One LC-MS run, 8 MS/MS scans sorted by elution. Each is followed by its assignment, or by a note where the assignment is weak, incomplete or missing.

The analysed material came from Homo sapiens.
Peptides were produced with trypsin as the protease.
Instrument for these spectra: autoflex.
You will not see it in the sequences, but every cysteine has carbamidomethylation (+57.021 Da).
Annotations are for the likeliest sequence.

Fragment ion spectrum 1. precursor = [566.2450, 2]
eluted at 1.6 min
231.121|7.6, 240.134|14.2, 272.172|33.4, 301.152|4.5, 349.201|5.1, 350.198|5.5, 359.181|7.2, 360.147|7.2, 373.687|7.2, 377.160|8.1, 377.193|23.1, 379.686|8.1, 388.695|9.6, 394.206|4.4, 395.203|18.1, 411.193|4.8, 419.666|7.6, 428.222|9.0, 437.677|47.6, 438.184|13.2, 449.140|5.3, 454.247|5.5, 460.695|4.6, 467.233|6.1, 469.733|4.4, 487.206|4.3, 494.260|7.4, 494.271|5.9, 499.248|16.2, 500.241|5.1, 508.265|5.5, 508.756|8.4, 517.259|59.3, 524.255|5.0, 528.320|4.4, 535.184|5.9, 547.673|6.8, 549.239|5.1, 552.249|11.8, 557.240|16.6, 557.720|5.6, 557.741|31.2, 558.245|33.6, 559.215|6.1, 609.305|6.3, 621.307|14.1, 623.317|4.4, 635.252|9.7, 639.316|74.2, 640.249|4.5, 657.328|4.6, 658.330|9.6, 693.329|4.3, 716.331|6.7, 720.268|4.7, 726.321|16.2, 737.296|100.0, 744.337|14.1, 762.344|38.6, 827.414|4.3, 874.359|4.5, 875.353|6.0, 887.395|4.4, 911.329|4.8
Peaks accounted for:
240.134  b2-H2O
272.172  y2
360.147  y6-H2O^2+
377.193  b3-H2O
388.695  y7-H3PO4^2+
395.203  b3
428.222  y4-H3PO4
437.677  y7^2+
517.259  precursor-H3PO4^2+
557.240  precursor-H2O^2+
557.741  precursor-NH3^2+
558.245  precursor-NH3^2+ iso1
639.316  y6-H3PO4
640.249  y5
693.329  b6
720.268  y6-NH3
737.296  y6
762.344  b7-H3PO4
874.359  y7
Best candidate: EKHPNSS[Phospho]PR - almost certain, 98%
Calculated mass: 1130.4870 Da; Precursor mass error: -10.2 ppm

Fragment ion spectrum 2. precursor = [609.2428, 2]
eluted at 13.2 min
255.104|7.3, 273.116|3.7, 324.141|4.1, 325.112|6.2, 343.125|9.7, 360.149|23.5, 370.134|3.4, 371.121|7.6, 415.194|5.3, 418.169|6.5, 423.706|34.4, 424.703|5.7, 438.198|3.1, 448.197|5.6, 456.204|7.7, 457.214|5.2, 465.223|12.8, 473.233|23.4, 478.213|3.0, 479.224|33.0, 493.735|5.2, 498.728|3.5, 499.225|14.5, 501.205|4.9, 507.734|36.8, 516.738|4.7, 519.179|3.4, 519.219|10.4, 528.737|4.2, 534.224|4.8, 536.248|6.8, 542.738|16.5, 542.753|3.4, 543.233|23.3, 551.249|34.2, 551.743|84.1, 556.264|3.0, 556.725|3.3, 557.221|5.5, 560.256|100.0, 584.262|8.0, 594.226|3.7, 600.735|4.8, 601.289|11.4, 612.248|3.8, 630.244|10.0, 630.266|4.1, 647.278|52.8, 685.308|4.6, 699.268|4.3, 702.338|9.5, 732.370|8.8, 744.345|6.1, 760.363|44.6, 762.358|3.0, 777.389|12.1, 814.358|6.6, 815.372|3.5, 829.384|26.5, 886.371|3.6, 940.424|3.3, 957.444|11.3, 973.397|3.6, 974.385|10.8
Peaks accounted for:
273.116  y3-H2O
324.141  b5^2+
360.149  y4-H3PO4
415.194  b7-H3PO4^2+
418.169  b3
473.233  y5-H3PO4
479.224  b8-H3PO4^2+
501.205  b4-H2O
507.734  b9-H3PO4^2+
519.219  b4
556.725  b9^2+
560.256  precursor-H3PO4^2+
600.735  precursor-NH3^2+
601.289  y6-H3PO4
630.244  b5-NH3
647.278  b5
699.268  y6
702.338  y7-H3PO4
732.370  a6
760.363  b6
829.384  b7-H3PO4
957.444  b8-H3PO4
Best candidate: KCETQLS[Phospho]QGS - almost certain, 99%
Calculated mass: 1216.4795 Da; Precursor mass error: -7.0 ppm

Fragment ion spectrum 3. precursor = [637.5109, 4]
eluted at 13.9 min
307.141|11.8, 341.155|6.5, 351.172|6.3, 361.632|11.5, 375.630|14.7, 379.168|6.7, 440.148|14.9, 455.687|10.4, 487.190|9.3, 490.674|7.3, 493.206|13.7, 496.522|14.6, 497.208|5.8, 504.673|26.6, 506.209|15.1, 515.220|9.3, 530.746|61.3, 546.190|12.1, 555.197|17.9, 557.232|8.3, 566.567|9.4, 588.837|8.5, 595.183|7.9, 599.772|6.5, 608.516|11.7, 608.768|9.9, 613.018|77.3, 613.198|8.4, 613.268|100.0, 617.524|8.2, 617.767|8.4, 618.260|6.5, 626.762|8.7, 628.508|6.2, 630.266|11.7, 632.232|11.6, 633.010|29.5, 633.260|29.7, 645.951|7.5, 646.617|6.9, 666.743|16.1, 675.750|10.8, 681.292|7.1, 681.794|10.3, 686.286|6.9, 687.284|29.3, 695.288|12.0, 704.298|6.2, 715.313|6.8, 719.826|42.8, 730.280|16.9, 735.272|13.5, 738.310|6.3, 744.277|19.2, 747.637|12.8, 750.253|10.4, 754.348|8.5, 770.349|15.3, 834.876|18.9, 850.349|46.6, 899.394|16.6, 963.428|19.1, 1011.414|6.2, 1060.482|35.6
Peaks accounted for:
307.141  y2
341.155  b3-H3PO4
375.630  b6^2+
379.168  internal-PGSH
440.148  b7^2+
455.687  b8-H3PO4^2+
493.206  y4
496.522  b13^3+
504.673  b8^2+
506.209  b9-H3PO4^2+
515.220  b5-H3PO4
530.746  y9^2+
546.190  b9-H2O^2+
555.197  b9^2+
566.567  b15^3+
595.183  b5-H2O
613.018  precursor-H3PO4^4+
613.198  b5
613.268  precursor-H3PO4^4+ iso1
626.762  b12-H3PO4^2+
630.266  y5
632.232  b11^2+
633.010  precursor-H2O^4+
633.260  precursor-NH3^4+
666.743  b12-H2O^2+
675.750  b12^2+
687.284  y6
695.288  b13-H3PO4^2+
719.826  y13^2+
735.272  b13-H2O^2+
744.277  b13^2+
747.637  b20^3+
750.253  b6
770.349  y14^2+
834.876  y15^2+
850.349  y7
899.394  y16^2+
963.428  y8
1011.414  b9-H3PO4
1060.482  y9
Best candidate: RDS[Phospho]SSHEETPGSHPLYGHGECK - more likely than not, 80%; RDSS[Phospho]SHEETPGSHPLYGHGECK - less likely, 15%
These differ only in where the modification sits.

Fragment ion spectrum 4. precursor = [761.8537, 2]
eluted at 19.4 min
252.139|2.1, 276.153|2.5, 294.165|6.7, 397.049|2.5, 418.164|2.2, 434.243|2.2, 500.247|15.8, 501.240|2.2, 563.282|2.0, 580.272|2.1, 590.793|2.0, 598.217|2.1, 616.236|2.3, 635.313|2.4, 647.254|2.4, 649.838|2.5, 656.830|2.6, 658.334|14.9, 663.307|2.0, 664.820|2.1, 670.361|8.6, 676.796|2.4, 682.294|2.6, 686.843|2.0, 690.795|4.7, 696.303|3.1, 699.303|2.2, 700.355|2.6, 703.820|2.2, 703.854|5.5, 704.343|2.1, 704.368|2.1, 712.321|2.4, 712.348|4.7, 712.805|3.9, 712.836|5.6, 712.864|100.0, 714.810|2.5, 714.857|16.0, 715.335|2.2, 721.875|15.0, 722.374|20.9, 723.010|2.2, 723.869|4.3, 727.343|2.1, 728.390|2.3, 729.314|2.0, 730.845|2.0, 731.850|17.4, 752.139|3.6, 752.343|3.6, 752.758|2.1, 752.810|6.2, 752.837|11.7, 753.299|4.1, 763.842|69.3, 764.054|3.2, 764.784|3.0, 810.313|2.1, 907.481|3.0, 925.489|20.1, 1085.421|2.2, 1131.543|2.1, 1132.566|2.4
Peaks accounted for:
276.153  b2-H2O
294.165  b2
418.164  b7-H2O^2+
500.247  b4-H3PO4
598.217  b4
670.361  y6
712.864  precursor-H3PO4^2+
752.837  precursor-H2O^2+
907.481  y9-H2O
925.489  y9
Best candidate: HRHS[Phospho]PTGPPGFPR - highly likely, 90%
Calculated mass: 1521.6990 Da; Precursor mass error: -4.1 ppm

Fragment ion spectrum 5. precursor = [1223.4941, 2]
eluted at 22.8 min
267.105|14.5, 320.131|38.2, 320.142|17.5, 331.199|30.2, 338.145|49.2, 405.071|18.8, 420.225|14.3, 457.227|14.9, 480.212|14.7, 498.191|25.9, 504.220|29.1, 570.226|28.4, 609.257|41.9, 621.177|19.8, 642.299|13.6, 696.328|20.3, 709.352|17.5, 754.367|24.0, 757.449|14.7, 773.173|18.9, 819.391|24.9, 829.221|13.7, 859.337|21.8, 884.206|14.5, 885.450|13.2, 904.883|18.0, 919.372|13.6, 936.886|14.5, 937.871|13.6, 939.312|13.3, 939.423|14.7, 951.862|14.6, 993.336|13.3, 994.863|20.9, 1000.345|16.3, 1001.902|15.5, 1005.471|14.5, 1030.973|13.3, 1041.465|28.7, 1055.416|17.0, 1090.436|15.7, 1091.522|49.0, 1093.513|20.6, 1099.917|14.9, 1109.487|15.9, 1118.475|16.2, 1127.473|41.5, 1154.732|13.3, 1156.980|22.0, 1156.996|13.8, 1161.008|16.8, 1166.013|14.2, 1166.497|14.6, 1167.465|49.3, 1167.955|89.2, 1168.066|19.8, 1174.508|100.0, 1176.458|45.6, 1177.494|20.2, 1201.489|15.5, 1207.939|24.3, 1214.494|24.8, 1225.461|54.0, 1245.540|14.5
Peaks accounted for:
267.105  b2
320.131  b3-H2O
331.199  y3
338.145  b3
498.191  y4
504.220  b5-H2O
609.257  b6
819.391  b8
919.372  y17^2+
1041.465  y21-H3PO4^2+
1090.436  y21^2+
1091.522  b11
1174.508  precursor-H3PO4^2+
1214.494  precursor-H2O^2+
Best candidate: HEAPSSPISGQPCGDDQNAS[Phospho]PSK - more likely than not, 70%; HEAPSSPISGQPCGDDQNASPS[Phospho]K - less likely, 10%; HEAPSSPIS[Phospho]GQPCGDDQNASPSK - less likely, 5%
These differ only in where the modification sits.

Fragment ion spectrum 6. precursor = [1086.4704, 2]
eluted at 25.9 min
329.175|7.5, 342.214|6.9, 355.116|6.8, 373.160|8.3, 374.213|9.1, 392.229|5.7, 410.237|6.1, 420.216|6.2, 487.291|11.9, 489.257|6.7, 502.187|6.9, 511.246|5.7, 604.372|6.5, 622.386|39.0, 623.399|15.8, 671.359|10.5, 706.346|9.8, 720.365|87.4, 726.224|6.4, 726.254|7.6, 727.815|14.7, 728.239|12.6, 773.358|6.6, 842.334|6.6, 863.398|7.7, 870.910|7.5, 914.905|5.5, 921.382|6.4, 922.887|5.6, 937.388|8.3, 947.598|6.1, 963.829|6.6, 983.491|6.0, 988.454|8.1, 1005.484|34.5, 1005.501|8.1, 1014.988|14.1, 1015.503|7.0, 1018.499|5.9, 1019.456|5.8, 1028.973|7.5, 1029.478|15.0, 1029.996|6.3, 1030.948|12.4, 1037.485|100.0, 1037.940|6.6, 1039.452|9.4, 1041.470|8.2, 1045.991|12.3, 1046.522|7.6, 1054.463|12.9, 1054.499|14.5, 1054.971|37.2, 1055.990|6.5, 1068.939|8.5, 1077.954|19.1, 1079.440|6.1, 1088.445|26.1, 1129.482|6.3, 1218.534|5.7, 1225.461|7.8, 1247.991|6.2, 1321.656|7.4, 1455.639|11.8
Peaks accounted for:
373.160  b3-H3PO4
374.213  y3
487.291  y4
728.239  b5
1018.499  y9
1037.485  precursor-H3PO4^2+
1054.463  precursor-CH4SO^2+
1077.954  precursor-NH3^2+
1225.461  b10
Best candidate: RM[Oxidation]S[Phospho]QENPSQATETELAQR - more likely than not, 80%; RM[Oxidation]SQENPS[Phospho]QATETELAQR - less likely, 10%
These differ only in where the modification sits.

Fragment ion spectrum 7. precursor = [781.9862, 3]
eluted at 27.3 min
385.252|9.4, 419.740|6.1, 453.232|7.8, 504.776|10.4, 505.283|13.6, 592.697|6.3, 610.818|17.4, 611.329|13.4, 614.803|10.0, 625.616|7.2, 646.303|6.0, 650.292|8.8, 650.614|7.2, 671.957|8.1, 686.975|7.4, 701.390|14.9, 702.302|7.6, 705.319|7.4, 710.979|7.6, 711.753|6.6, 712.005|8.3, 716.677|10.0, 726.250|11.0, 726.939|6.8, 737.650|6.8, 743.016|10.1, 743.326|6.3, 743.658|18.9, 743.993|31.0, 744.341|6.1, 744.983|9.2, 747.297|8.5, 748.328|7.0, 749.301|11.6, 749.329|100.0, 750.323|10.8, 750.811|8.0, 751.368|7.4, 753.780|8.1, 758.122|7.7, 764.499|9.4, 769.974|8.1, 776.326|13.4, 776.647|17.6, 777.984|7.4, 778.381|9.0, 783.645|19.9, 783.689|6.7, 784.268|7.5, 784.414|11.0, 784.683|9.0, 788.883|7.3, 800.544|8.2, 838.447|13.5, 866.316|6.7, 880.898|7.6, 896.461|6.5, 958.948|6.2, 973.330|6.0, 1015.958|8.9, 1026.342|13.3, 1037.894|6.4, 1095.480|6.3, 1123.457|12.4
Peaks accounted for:
385.252  y3
504.776  y9^2+
610.818  y11^2+
701.390  y6
749.329  precursor-H3PO4^3+
838.447  y7
1026.342  b9-H3PO4
Best candidate: TNSS[Phospho]DSERS[Phospho]PDLGHSTQIPR - less likely, 30%; TNSSDS[Phospho]ERS[Phospho]PDLGHSTQIPR - less likely, 20%; TNS[Phospho]SDSERS[Phospho]PDLGHSTQIPR - less likely, 15%; T[Phospho]NSSDSERS[Phospho]PDLGHSTQIPR - less likely, 10%; something unlisted - less likely, 25%
These differ only in where the modification sits.

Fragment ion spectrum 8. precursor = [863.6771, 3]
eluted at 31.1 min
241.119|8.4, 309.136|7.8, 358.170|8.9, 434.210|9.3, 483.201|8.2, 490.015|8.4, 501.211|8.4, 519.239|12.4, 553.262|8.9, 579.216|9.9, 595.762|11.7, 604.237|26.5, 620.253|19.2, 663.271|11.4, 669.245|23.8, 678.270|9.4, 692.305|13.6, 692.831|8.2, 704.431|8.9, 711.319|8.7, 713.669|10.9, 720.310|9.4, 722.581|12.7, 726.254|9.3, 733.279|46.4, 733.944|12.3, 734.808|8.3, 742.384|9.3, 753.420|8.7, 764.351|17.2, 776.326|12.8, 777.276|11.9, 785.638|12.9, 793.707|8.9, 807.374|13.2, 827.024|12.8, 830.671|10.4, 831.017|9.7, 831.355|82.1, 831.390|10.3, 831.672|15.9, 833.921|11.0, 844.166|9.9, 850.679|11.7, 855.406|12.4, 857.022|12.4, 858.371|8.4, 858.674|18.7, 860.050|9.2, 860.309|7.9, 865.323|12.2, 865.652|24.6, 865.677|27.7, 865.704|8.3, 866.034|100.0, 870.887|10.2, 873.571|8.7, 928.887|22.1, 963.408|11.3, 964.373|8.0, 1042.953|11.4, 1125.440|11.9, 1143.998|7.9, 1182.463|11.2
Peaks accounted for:
358.170  b3
604.237  b5
620.253  y12-H3PO4^2+
669.245  y12^2+
733.279  b6
831.017  precursor-H3PO4^3+
928.887  y17^2+
Best candidate: KNDMDEPPPLDYGS[Phospho]GEDDGKSDK - more likely than not, 75%; KNDMDEPPPLDYGSGEDDGKS[Phospho]DK - less likely, 10%; KNDMDEPPPLDY[Phospho]GSGEDDGKSDK - less likely, 5%
These differ only in where the modification sits.